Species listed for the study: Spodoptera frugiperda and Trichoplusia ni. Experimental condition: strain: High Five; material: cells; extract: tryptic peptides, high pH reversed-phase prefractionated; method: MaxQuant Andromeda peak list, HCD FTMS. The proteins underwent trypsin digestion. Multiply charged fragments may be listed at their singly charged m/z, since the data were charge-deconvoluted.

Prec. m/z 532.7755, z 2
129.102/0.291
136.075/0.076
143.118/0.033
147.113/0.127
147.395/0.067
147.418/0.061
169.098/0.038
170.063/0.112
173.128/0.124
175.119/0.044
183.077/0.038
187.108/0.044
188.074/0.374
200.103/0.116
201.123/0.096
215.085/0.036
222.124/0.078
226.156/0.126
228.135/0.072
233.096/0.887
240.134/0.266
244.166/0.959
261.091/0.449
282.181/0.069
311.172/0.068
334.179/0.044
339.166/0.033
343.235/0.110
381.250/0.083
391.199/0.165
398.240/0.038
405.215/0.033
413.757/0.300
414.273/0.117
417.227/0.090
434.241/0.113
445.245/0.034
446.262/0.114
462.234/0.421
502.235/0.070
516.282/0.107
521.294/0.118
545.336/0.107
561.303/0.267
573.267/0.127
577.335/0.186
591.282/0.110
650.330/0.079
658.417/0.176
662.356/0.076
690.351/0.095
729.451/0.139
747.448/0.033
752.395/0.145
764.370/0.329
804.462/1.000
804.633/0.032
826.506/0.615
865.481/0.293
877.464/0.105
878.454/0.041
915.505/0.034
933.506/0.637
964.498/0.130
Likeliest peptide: MEGGLYAVPK, 99%
Modified residues: none | Molecular formula: C48H77N11O14S | Calculated monoisotopic mass: 1063.5372 Da | Matched intensity: 47% | Precursor neutral mass: 1063.536 Da | Order not fixed by the main ion series: G4-L5
What each peak is: y1-H2O = 129.102; imm(Y) = 136.075; y1 = 147.113; y2-H2O = 226.156; int GGL = 228.135; a2 = 233.096; y2 = 244.166; b2 = 261.091; int GLY = 334.179; y3 = 343.235; int GGLY = 391.199; int GLYA = 405.215; y4 = 414.273; y5 = 577.335; y7 = 747.448; y8 = 804.462; y9 = 933.506